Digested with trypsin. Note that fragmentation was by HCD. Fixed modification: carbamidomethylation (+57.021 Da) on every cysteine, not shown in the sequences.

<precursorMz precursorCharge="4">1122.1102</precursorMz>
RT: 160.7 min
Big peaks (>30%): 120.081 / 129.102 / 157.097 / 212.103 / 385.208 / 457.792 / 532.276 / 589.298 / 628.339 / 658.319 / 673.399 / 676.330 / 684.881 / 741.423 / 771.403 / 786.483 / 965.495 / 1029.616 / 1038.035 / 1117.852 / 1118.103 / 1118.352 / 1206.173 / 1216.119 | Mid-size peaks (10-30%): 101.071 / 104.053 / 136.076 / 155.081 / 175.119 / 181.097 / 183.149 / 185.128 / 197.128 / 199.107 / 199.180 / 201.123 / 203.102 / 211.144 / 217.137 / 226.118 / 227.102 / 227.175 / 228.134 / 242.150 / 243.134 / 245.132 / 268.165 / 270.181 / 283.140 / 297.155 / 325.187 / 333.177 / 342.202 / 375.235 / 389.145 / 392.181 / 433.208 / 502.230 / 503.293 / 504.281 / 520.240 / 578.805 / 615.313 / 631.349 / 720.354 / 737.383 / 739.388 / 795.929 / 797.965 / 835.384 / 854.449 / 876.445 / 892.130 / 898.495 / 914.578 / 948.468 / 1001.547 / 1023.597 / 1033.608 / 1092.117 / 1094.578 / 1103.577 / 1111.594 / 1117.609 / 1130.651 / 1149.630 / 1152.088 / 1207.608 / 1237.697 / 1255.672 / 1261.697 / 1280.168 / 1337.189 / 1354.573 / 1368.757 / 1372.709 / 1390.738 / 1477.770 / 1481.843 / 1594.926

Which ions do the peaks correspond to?
101.071 Imm-Q, 104.053 Imm-M, 120.081 Imm-F, 175.119 y(1), 183.149 int(LP-CO), 185.128 int(AI), 199.180 int(LL-CO), 201.123 int(IS), 211.144 int(LP), 212.103 int(PN), 217.137 a(2), 227.175 int(LL), 242.150 int(LQ), 243.134 int(EL), 245.132 b(2), 283.140 int(PNA), 325.187 int(LPN), 375.235 y(3), 457.792 y(8)++, 503.293 y(4), 578.805 b(10)++, 628.339 b(11)++, 631.349 y(11)++, 673.399 y(6), 684.881 b(12)++, 739.388 y(13)++, 741.423 b(13)++, 786.483 y(7), 795.929 y(14)++, 797.965 b(14)++, 898.495 b(24)+++, 914.578 y(8), 1038.035 y(19)++, 1092.117 b(19)++, 1094.578 y(20)++, 1117.609 parent-H2O++++, 1117.852 parent-NH3++++, 1118.103 parent-NH3++++ isotope, 1118.352 parent-NH3++++ 2nd isotope, 1130.651 y(10), 1149.630 b(20)++, 1152.088 y(21)++, 1206.173 b(21)++, 1207.608 y(22)-NH3++, 1216.119 y(22)++, 1255.672 b(11), 1261.697 y(11), 1280.168 y(23)++, 1337.189 y(24)++, 1368.757 b(12), 1372.709 y(25)++, 1390.738 y(12), 1477.770 y(13), 1481.843 b(13), 1594.926 b(14)

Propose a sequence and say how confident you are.
1. MLLVDELRDAVLLLFANKQDLPNAMAISEMTDKLGLQSLR, 0.99

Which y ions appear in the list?
y1, y3, y4, y6, y7, y8, y10, y11, y12, y13, y14, y19, y20, y21, y22, y23, y24 and y25.

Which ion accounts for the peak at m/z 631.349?
Identity of m/z 631.349: y(11)++ - the last 11 residues (MTDKLGLQSLR), charge 2+.

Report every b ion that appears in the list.
b2, b10, b11, b12, b13, b14, b19, b20, b21 and b24.